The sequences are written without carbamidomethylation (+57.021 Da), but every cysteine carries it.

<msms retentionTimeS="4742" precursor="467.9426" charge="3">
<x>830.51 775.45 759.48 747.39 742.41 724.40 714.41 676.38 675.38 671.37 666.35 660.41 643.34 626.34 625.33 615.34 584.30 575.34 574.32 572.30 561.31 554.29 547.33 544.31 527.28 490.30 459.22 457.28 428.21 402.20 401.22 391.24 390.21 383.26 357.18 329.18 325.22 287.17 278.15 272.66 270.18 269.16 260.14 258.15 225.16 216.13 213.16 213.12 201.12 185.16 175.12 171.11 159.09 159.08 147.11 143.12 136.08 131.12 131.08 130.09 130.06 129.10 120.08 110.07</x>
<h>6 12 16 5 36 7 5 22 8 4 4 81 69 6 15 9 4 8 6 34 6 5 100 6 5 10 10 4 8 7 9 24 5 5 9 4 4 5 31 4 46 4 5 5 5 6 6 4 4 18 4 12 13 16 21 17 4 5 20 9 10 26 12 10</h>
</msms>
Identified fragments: {"y1+ +K": 147.11, "y2+ +M": 278.15, "y3+ +L": 391.24, "y4+ +V": 490.30, "y5+ +G": 547.33, "y6+ +I": 660.41, "y7+ +V": 759.48, "y8+ +A": 830.51, "b2+ +SK": 216.13, "b3+ +A": 287.17, "b4+ +D": 402.20, "b5+ +G": 459.22, "b6+ +L": 572.30, "b7+ +A": 643.34, "b8+ +V": 742.41, "y1-H2O+": 129.10, "y1-NH3+": 130.09, "y2-H2O+": 260.14, "b3-H2O+": 269.16, "b6-H2O+": 554.29, "b7-H2O+": 625.33, "b8-H2O+": 724.40, "a6+": 544.31, "a7+": 615.34, "a8+": 714.41, "int(GL-CO)": 143.12, "int(GL)": 171.11, "int(VI-CO)": 185.16, "int(VI)": 213.16, "int(VIG)": 270.18, "int(ADGL)": 357.18, "int(IGVL)": 383.26, "int(GVLM)": 401.22}
Best candidate: SKADGLAVIGVLMK
Chance of being right: 0.99
Elemental formula: C62H112N16O18S
Precursor mass error: -0.1 ppm
Intensity explained: 74%
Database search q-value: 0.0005
Source protein: Carbonic anhydrase 1 (CA1, P00915)
Observed mass: 1400.806 Da
Cleavage: one end was not made by the enzyme
Residues whose order the peaks leave open: S1-K2

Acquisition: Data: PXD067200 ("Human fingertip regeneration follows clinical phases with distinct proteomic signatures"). Sample species: Homo sapiens. Conditions of this sample: material: wound fluid; clinical group: fingertip amputation wound; treatment: silicone finger cap. Cleaved with trypsin. The instrument was Q Exactive HF.